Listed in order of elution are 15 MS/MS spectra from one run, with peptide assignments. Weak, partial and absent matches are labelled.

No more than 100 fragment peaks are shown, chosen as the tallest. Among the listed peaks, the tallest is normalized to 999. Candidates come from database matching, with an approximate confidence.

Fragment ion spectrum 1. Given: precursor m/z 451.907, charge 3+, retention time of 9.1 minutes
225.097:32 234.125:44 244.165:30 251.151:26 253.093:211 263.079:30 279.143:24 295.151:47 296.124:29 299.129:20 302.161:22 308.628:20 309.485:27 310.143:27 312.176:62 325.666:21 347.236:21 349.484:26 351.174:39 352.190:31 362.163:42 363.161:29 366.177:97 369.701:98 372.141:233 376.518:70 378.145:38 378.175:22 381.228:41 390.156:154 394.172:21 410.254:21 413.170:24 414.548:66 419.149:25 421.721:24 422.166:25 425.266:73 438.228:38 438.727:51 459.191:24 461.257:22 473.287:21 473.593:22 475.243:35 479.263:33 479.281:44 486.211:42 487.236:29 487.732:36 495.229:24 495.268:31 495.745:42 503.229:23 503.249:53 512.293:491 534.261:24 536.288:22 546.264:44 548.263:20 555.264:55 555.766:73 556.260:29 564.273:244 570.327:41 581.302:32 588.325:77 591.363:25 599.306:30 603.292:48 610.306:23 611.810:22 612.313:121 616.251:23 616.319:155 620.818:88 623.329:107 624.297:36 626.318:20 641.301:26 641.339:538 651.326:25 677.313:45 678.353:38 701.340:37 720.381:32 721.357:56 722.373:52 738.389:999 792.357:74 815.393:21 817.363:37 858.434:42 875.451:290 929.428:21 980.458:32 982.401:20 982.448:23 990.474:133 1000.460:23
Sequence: LLHDHPESLHR [fair, 75%]
Fragment matches: 738.389 y6, 641.339 y5, 512.293 y4, 875.451 y7, 564.273 y9^2+, 253.093 internal HD, 616.319 b5, 390.156 internal HDH, 990.474 y8, 623.329 y5-H2O, 369.701 y6^2+, 366.177 internal LHD, 620.818 y10^2+, 588.325 a5, 425.266 y3, 555.766 y9-NH3^2+, 376.518 y9^3+, 312.176 y2, 721.357 y6-NH3, 555.264 y9-H2O^2+, 295.151 y2-NH3, 495.745 y8^2+, 858.434 y7-NH3, 438.228 y7^2+, 479.263 b4, 225.097 internal HD-CO, 581.302 b10-H2O^2+, 720.381 y6-H2O, 495.268 y4-NH3, 487.236 y8-NH3^2+, 251.151 internal LH, 611.810 y10-H2O^2+, 461.257 b4-H2O

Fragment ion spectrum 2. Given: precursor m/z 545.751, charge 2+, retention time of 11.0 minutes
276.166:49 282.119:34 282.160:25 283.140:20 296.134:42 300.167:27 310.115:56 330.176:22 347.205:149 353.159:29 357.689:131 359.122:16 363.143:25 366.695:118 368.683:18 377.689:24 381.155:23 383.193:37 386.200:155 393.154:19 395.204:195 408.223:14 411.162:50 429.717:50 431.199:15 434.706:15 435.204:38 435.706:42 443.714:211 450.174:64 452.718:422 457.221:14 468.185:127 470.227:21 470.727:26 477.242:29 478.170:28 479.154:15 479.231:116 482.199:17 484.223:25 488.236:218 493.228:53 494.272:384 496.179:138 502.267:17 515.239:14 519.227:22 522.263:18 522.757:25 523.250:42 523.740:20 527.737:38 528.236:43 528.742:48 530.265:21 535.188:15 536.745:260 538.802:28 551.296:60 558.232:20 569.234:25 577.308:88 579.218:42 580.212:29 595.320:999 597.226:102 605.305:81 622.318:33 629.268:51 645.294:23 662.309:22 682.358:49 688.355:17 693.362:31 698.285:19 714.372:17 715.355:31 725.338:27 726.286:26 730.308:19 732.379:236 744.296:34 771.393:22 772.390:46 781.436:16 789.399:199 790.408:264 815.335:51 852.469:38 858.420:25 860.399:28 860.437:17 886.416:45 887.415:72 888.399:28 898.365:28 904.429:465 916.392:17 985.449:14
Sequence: DAS(+27.99)GHTFATR [good, 90%]
Fragment matches: 595.320 y5, 904.429 y8, 452.718 y8^2+, 494.272 y4, 536.745 prec-H2O^2+, 732.379 y6, 488.236 y9^2+, 443.714 y8-H2O^2+, 789.399 y7, 395.204 y7^2+, 386.200 y7-H2O^2+, 347.205 y3, 496.179 b5, 357.689 y6-H2O^2+, 468.185 a5, 366.695 y6^2+, 479.231 y9-H2O^2+, 597.226 b6, 577.308 y5-H2O, 310.115 internal S(+27.99)GH, 815.335 b8, 411.162 internal S(+27.99)GHT, 276.166 y2, 886.416 y8-H2O, 296.134 internal GHT, 579.218 b6-H2O, 744.296 b7, 715.355 y6-NH3, 477.242 y4-NH3, 478.170 b5-H2O, 898.365 b9-H2O, 726.286 b7-H2O, 569.234 a6, 381.155 internal AS(+27.99)GH, 771.393 y7-H2O, 330.176 y3-NH3, 714.372 y6-H2O, 916.392 b9, 359.122 b4, 457.221 internal HTFA

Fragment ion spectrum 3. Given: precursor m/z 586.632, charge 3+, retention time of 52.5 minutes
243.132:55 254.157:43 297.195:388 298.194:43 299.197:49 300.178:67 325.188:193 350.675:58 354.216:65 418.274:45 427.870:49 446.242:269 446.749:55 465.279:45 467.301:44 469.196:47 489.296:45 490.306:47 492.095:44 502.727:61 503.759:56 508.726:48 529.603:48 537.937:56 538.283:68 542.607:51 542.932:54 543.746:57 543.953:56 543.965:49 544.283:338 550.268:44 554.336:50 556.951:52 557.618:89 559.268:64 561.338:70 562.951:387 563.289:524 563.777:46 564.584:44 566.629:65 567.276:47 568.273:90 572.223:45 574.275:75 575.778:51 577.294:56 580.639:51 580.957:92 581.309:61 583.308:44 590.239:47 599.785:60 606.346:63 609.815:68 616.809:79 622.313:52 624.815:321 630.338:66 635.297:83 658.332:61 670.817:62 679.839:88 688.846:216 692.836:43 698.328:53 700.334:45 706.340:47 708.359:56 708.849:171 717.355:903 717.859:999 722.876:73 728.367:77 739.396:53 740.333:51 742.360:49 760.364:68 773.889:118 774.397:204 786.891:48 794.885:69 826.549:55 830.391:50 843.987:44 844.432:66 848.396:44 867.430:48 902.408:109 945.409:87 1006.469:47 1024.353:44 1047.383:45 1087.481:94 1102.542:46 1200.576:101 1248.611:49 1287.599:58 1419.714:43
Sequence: AGT(-18.01)LGQLEDMRDAALSK [good, 85%]
Fragment matches: 717.859 y13^2+ isotope, 717.355 y13^2+, 563.289 y16^3+ isotope, 562.951 y16^3+, 624.815 y11^2+, 446.242 y8^2+, 688.846 y12^2+, 774.397 y14^2+ isotope, 325.188 b4, 708.849 y13-NH3^2+, 773.889 y14^2+, 580.957 prec-NH3^3+, 568.273 y10^2+, 679.839 y12-H2O^2+, 635.297 b12^2+, 559.268 y10-H2O^2+, 670.817 b13^2+, 708.359 y13-H2O^2+, 503.759 y9^2+, 580.639 prec-H2O^3+, 1248.611 y11, 867.430 b9, 706.340 b14^2+, 489.296 y5, 418.274 y4

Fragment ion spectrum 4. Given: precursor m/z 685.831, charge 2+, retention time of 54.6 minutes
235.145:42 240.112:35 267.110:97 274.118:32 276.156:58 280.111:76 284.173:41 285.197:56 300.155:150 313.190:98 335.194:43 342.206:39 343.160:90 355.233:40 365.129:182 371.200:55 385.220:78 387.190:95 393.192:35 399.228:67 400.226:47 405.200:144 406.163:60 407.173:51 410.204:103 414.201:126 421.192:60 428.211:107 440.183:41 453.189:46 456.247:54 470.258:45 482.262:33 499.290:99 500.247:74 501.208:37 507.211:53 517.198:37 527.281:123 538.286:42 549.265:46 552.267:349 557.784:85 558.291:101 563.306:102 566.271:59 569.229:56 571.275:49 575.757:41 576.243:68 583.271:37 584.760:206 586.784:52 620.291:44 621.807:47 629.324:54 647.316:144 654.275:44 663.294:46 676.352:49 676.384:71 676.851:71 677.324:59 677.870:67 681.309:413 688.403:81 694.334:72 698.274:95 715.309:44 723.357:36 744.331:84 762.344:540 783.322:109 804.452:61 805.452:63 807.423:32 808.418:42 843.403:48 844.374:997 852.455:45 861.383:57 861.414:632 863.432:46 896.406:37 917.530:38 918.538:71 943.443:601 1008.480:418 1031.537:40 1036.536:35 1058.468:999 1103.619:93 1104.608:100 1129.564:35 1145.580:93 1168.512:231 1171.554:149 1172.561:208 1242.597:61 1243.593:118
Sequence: none found

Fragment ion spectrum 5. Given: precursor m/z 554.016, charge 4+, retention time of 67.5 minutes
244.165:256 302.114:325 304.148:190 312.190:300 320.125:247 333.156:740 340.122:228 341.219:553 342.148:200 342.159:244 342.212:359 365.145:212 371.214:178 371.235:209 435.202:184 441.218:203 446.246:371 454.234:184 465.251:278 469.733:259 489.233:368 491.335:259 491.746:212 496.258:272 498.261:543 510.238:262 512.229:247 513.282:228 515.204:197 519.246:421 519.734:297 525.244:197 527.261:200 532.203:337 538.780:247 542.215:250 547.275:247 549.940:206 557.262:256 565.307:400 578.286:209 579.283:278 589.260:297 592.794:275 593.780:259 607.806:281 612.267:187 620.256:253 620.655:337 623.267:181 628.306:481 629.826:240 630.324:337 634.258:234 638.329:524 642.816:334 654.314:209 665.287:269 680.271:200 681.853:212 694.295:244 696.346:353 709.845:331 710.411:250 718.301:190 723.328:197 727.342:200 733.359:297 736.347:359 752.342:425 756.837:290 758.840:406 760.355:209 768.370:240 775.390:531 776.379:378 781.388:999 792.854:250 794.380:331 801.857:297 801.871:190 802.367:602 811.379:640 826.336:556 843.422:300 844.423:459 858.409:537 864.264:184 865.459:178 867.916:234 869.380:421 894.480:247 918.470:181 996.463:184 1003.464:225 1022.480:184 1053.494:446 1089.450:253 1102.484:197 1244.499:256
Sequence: FGQFLSNYAFGHFMSHPPK as its M+1 isotope [good, 95%]
Fragment matches: 333.156 b3, 341.219 y3, 858.409 y15-NH3^2+, 628.306 y11^2+, 844.423 y7 isotope, 519.246 y9^2+, 758.840 b13^2+, 565.307 y5, 776.379 b7-H2O, 696.346 y6, 709.845 y12^2+, 794.380 b7, 843.422 y7, 801.857 y14-NH3^2+, 592.794 y10^2+, 510.238 y9-H2O^2+, 244.165 y2, 365.145 internal SNY, 578.286 y15^3+

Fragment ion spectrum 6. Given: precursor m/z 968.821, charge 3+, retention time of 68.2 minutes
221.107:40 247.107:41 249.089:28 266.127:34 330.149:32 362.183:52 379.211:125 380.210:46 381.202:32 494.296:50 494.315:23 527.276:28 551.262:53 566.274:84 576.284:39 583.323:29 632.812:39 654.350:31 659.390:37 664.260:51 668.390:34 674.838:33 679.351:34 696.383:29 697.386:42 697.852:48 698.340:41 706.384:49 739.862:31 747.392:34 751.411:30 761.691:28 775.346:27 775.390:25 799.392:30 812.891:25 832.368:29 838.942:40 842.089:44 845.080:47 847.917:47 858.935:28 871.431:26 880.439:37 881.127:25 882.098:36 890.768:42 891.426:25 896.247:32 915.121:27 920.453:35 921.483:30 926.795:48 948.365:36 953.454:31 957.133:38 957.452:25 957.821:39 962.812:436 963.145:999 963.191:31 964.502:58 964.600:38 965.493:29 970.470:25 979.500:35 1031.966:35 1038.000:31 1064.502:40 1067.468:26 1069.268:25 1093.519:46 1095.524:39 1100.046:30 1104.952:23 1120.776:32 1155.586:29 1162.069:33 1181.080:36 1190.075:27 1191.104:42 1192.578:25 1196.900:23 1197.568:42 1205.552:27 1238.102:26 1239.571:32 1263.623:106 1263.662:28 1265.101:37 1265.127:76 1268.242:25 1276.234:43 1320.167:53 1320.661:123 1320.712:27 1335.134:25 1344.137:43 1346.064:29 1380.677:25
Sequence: no peptide assigned

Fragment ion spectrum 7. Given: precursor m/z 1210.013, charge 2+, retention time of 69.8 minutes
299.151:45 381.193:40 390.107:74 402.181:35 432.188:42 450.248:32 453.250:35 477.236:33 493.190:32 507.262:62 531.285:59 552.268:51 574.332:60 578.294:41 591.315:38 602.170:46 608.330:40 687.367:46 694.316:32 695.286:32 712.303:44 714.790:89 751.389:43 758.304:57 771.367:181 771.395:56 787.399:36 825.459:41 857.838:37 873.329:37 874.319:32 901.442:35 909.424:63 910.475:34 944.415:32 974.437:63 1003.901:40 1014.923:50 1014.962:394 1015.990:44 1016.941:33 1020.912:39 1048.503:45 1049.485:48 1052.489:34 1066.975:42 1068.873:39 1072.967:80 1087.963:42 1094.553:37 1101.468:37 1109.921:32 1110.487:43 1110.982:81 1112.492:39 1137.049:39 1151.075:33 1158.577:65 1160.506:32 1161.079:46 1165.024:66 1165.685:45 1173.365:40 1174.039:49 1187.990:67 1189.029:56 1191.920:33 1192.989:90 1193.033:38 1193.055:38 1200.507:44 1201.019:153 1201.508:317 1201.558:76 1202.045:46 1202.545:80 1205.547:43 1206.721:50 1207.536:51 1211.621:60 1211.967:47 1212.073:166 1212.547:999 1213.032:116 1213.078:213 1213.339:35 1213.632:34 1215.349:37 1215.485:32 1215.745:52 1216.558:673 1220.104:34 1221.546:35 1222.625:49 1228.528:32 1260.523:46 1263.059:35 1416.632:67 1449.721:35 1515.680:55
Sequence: unidentified

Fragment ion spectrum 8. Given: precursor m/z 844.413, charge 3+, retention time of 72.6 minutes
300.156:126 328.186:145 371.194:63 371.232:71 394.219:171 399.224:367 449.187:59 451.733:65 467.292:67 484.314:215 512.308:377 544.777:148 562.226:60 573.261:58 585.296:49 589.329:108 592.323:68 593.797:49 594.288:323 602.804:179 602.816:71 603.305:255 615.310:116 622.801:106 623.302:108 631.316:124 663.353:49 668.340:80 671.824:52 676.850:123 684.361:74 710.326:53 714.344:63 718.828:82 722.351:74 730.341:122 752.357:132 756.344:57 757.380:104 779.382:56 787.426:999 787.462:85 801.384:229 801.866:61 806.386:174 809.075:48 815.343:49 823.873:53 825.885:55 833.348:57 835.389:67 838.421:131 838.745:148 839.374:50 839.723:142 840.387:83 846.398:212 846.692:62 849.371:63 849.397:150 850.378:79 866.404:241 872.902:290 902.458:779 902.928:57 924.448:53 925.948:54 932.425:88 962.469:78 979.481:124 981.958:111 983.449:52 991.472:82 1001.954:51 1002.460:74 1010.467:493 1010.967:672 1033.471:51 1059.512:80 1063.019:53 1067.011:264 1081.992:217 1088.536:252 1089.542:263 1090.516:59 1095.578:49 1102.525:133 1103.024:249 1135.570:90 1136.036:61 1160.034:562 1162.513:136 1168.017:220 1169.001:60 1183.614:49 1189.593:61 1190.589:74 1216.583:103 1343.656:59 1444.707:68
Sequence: VLDALGDKPWSC(+57.02)TWN(+0.98)PTNNTLK [firm, 99%]
Fragment matches: 787.426 y7, 902.458 y8, 1010.967 y17^2+ isotope, 1160.034 y20^2+, 1010.467 y17^2+, 512.308 b5, 399.224 b4, 872.902 b15^2+, 1067.011 y18^2+, 1089.542 y9 isotope, 1088.536 y9, 1103.024 y19^2+ isotope, 484.314 a5, 806.386 b14-H2O^2+, 394.219 y7^2+, 838.745 prec-NH3^3+, 544.777 y9^2+, 328.186 b3, 1102.525 y19^2+, 838.421 prec-H2O^3+, 300.156 internal LDA, 981.958 y16^2+, 589.329 y5, 1216.583 y21^2+, 718.828 y12^2+, 722.351 b13^2+, 1002.460 y17-NH3^2+ isotope, 684.361 b7, 1190.589 y10 isotope, 371.232 a4, 451.733 y8^2+, 1189.593 y10, 710.326 y12-NH3^2+, 924.448 y15^2+, 671.824 b12^2+, 1001.954 y17-NH3^2+, 1095.578 b10

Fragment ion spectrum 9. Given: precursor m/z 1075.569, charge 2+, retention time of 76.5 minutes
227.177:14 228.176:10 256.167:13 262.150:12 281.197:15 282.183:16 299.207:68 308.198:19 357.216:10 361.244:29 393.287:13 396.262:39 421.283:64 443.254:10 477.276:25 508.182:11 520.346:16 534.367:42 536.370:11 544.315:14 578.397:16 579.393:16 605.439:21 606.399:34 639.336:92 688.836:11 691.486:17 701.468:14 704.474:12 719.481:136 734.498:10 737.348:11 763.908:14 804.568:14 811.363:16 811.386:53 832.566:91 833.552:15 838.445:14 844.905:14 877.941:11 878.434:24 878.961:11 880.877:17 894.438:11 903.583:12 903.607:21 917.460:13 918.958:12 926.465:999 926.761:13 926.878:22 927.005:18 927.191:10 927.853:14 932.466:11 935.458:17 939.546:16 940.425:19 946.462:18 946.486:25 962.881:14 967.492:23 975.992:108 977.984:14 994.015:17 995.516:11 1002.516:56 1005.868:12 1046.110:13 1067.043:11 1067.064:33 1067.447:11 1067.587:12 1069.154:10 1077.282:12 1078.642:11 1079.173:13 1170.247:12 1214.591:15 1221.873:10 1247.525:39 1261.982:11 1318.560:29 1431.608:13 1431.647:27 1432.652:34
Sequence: AKVPPLIIAC(+57.02)FEGDYDVIK as its M+2 isotope [tentative, 45%]
Fragment matches: 719.481 b7, 832.566 b8, 299.207 b3, 396.262 b4, 606.399 b6, 903.607 b9, 691.486 a7, 282.183 b3-NH3, 281.197 b3-H2O, 804.568 a8, 701.468 b7-H2O

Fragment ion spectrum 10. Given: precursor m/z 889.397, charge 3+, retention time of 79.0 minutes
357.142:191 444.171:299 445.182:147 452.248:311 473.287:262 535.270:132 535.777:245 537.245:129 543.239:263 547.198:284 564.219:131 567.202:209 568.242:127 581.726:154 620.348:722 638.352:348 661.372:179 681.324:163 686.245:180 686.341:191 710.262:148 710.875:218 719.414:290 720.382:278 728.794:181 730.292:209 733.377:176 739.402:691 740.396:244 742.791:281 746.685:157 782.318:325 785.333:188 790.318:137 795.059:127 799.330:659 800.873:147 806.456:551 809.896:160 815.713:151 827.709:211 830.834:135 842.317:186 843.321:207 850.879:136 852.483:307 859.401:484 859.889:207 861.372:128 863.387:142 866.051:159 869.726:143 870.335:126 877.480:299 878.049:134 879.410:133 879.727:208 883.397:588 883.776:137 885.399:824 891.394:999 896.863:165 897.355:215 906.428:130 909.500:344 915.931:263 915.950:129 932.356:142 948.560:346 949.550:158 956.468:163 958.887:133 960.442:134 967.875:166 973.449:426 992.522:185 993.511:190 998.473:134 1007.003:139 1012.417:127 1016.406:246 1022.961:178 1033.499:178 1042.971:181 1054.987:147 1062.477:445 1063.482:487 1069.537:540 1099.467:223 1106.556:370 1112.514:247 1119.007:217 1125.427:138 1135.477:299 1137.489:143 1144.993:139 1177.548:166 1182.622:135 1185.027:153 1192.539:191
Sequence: ADQEVGMYSHDNIIC(+57.02)GITSVAFSK and an aluminium ion in place of three protons (+23.958 Da), position not fixed by the fragments [tentative, 40%]
Fragment matches: 620.348 y6-H2O, 739.402 y7, 799.330 b14^2+, 883.397 prec-H2O^3+, 1069.537 y10, 1062.477 y19^2+, 638.352 y6, 909.500 y9, 452.248 y4, 852.483 y8, 444.171 b4, 742.791 b13^2+, 543.239 b5, 1099.467 b20-NH3^2+, 686.245 b12^2+, 790.318 b14-H2O^2+, 1182.622 y11, 535.270 y10^2+, 870.335 b15-H2O^2+

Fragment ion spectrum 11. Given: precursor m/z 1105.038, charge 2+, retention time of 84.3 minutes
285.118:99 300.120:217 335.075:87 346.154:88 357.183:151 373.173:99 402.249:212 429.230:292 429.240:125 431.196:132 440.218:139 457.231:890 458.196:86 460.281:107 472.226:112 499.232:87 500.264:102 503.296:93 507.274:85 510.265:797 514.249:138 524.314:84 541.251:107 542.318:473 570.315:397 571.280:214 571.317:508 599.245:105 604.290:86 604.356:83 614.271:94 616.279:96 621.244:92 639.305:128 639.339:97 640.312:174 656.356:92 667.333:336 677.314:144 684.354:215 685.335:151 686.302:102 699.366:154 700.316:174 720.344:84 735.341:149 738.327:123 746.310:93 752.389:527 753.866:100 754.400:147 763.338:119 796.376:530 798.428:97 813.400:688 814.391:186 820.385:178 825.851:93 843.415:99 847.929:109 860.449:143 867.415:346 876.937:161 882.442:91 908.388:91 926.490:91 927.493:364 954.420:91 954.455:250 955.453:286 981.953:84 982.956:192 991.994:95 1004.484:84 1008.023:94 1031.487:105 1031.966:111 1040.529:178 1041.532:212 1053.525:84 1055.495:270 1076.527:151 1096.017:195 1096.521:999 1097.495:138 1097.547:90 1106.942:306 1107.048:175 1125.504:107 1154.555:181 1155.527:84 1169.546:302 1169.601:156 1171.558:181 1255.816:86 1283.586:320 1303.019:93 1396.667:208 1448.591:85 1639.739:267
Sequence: LDDIINELNNTSDLESTFR [fair, 75%]
Fragment matches: 1096.521 prec-NH3^2+, 457.231 b4, 510.265 y4, 813.400 b7, 796.376 b7-NH3, 752.389 y6, 542.318 a5, 570.315 b5, 867.415 y7, 667.333 b6-NH3, 1283.586 y11, 1169.546 y10, 955.453 y8 isotope, 1055.495 y9, 1639.739 y14, 954.455 y8, 684.354 b6, 1041.532 b9 isotope, 1396.667 y12, 1096.017 prec-H2O^2+, 1154.555 b10, 820.385 y14^2+, 1040.529 b9, 876.937 y15^2+, 639.305 y5, 926.490 b8

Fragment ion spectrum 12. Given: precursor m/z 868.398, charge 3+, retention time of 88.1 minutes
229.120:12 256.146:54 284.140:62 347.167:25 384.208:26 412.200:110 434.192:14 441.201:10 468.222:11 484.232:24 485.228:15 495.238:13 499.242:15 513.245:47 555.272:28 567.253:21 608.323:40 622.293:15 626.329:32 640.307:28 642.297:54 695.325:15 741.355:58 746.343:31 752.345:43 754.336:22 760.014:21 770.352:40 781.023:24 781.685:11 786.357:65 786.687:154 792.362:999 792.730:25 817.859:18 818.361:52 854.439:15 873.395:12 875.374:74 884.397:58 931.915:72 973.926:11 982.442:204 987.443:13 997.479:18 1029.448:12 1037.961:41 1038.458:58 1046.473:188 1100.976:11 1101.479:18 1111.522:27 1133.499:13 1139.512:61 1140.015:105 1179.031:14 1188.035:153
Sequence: unassigned

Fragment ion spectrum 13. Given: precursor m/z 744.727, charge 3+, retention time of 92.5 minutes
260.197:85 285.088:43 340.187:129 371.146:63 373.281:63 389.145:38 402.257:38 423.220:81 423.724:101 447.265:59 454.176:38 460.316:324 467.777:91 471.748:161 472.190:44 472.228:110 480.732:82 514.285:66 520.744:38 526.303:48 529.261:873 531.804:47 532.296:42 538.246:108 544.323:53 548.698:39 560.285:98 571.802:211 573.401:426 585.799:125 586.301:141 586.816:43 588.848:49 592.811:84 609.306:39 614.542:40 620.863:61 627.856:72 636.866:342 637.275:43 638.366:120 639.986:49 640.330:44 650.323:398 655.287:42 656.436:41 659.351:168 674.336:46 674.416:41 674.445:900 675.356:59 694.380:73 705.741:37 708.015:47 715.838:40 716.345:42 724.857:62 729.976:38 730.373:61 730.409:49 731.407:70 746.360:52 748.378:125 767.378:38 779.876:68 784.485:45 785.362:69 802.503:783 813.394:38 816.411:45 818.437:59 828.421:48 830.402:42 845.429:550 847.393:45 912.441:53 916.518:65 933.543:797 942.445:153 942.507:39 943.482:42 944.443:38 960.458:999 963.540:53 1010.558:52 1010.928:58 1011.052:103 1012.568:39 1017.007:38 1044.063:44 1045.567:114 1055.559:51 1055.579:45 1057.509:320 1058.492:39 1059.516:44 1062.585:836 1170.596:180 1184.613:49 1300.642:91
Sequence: DPPIHVWDPMKME(-18.01)TISILK [fair, 70%]
Fragment matches: 960.458 b8, 674.445 y6, 529.261 b9^2+, 845.429 b7, 573.401 y5, 650.323 b11-NH3^2+, 636.866 y11^2+, 460.316 y4, 1057.509 b9, 659.351 b6, 942.445 b8-H2O, 748.378 internal PIHVWD, 1011.052 y17^2+ isotope, 560.285 b5, 260.197 y2, 480.732 b8^2+, 423.220 b4, 694.380 y12^2+, 627.856 y11-H2O^2+, 779.876 b13^2+, 916.518 y8, 373.281 y3, 544.323 internal PPIHV, 1010.558 y17^2+, 730.409 internal PPIHVW, 828.421 y14-NH3^2+, 830.402 b14^2+, 716.345 b12-NH3^2+ isotope, 656.436 y6-H2O, 715.838 b12-NH3^2+

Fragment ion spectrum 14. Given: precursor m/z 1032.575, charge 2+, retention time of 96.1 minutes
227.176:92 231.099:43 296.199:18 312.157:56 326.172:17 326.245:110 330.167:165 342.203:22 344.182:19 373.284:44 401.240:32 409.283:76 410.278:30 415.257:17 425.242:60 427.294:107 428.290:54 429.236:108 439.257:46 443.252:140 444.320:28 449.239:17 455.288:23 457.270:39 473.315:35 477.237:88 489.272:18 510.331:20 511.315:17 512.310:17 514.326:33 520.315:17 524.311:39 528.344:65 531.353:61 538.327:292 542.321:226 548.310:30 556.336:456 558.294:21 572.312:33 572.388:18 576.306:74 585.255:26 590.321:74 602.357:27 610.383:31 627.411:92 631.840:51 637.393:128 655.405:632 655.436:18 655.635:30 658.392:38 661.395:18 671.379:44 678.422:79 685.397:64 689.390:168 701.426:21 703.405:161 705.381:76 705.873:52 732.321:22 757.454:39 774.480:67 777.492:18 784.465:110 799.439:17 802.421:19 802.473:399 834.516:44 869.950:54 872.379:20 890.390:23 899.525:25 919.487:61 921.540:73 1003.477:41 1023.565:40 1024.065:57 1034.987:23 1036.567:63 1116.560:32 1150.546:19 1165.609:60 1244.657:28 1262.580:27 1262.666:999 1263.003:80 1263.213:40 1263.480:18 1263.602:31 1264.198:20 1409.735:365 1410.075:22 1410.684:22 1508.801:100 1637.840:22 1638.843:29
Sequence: no peptide assigned

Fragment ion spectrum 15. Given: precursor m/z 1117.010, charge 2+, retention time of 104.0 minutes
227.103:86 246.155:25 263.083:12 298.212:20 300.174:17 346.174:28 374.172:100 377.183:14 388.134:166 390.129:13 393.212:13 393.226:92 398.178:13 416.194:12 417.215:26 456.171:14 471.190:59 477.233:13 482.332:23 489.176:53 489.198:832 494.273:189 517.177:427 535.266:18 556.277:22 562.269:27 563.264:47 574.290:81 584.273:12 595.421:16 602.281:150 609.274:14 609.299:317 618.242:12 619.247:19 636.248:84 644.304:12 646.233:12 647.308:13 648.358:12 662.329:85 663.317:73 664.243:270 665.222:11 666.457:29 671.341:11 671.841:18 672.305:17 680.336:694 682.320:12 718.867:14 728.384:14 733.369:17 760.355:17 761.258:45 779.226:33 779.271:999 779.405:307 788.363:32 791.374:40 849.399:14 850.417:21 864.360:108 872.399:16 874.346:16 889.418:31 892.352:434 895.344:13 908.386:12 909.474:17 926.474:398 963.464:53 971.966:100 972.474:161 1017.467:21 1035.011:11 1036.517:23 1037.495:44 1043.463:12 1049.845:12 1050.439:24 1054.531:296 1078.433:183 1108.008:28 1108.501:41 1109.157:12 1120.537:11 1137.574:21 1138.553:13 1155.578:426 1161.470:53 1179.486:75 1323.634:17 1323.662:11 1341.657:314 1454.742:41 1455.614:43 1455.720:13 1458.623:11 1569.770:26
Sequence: C(+39.99)FPEFDIWTQFVADTFAR [fair, 75%]
Fragment matches: 779.271 b6, 489.198 internal PEFD, 680.336 y6, 892.352 b7, 517.177 b4, 1155.578 y10, 926.474 y8, 609.299 y5, 1341.657 y11, 779.405 y7, 1054.531 y9, 664.243 b5, 494.273 y4, 1078.433 b8, 388.134 b3, 972.474 y16^2+ isotope, 602.281 internal PEFDI, 864.360 a7, 374.172 internal FPE, 971.966 y16^2+, 393.226 y3, 227.103 internal PE, 662.329 y6-H2O, 636.248 a5, 1179.486 b9, 1161.470 b9-H2O, 963.464 y16-NH3^2+, 563.264 internal WTQF, 761.258 b6-H2O, 1108.501 prec-NH3^2+, 1454.742 y12, 788.363 internal PEFDIW, 1108.008 prec-H2O^2+, 562.269 internal FDIW, 1569.770 y13, 246.155 y2, 1050.439 a8, 1036.517 y9-H2O, 850.417 y14-NH3^2+, 1137.574 y10-H2O, 874.346 b7-H2O, 718.867 y12-H2O^2+, 377.183 internal TQF, 1138.553 y10-NH3, 263.083 a2, 646.233 b5-H2O, 416.194 internal WTQ

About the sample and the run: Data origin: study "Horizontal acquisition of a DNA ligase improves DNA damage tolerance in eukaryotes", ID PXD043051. The specimen is from Adineta vaga. The protein sample was treated with trypsin for digestion. Data were collected on timsTOF Pro.